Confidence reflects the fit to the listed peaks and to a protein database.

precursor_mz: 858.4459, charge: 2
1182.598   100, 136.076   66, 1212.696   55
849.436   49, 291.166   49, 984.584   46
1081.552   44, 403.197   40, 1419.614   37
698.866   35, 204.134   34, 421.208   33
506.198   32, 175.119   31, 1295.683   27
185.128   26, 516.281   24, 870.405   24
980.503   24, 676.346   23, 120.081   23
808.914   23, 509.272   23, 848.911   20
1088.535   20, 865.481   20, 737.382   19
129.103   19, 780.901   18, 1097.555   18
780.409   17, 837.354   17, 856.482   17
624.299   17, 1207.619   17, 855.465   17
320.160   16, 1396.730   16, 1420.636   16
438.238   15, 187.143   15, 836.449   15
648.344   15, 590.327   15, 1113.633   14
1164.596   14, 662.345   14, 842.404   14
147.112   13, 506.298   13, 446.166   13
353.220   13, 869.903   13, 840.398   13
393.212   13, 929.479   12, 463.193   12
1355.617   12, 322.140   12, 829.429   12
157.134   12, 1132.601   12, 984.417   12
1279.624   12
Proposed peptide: unassigned

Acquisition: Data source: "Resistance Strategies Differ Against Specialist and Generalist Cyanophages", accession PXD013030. Sample conditions: organism: Synechococcus; treatment: uninfected. The sample was digested using trypsin. Tandem mass spectra were obtained on Q Exactive by means of HCD fragmentation.